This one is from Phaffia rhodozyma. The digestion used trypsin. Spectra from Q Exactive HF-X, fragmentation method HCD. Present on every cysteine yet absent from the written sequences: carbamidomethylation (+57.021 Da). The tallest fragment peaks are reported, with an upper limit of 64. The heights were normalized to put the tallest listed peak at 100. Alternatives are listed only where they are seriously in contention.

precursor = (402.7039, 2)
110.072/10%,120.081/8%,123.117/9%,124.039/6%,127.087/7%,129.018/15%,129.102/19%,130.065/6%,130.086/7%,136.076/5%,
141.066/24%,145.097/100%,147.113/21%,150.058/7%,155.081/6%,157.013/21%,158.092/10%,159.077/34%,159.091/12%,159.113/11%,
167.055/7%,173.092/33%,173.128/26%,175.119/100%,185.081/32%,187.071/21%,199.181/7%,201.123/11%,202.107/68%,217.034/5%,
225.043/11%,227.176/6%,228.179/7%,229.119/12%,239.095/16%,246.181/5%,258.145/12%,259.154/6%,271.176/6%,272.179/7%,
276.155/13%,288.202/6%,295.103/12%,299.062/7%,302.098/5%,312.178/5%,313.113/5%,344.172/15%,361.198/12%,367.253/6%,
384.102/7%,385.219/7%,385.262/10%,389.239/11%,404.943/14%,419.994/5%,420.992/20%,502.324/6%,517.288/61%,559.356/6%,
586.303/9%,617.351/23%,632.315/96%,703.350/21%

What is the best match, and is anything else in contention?
TADGVWR [confident]

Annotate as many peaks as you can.
145.097: a2+ | 155.081: b2-H2O+ | 158.092: y1-NH3+ | 159.077: internal-AD-CO | 159.091: Imm-W | 173.092: b2+ | 175.119: y1+ | 187.071: internal-AD | 344.172: y2-NH3+ | 361.198: y2+ | 517.288: y4+ | 632.315: y5+ | 703.350: y6+

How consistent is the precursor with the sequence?
Theory gives m/z 402.7036; the error is then +0.8 ppm.

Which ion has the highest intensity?
m/z 145.097 corresponds to a2+, i.e. the first 2 residues (TA), charge 1+, minus CO.